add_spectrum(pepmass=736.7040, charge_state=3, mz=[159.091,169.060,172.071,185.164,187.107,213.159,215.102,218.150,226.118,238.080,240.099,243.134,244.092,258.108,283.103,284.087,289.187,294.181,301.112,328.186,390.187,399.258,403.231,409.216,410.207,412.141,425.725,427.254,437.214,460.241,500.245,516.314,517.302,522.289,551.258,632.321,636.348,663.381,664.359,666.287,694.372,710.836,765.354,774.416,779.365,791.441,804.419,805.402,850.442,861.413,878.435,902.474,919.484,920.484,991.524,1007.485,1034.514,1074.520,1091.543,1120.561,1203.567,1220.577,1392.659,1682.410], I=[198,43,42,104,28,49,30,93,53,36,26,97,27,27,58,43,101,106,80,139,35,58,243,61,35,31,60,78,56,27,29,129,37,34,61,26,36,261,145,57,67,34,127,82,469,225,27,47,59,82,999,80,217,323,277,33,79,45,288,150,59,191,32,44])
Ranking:
- VLDVVNYQGDWPQTAIDFK (prob. 98%)
PTMs: none
Elemental formula: C102H150N24O31
Monoisotopic mass: 2207.0899 Da
Precursor error: +0.1 ppm
Matched intensity: 21%
Assigned peaks:
  294.181 y(2)
  522.289 y(4)
  694.372 y(6)
  919.484 y(8)
  460.241 y(8)++
  1220.577 y(10)
  213.159 b(2)
  328.186 b(3)
  427.254 b(4)
  804.419 y(7)-H2O
  805.402 y(7)-NH3
  1203.567 y(10)-NH3
  185.164 a(2)
  399.258 a(4)
  301.112 internal QGD
  159.091 W immonium

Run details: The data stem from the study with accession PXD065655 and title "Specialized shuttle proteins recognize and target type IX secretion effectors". The sample under study is from Flavobacterium johnsoniae. Cells cross-linked with DSSO, lysed in DDM, anti-GFP agarose pull-down, short SDS-PAGE stacking, in-gel trypsin digest; nanoLC C18 50 cm, Q Exactive Plus, data-dependent top-10 HCD, label-free quantification. Protease for the digest: trypsin. MS used: Q Exactive Plus. Charge deconvolution was applied to those fragments whose charge was readable.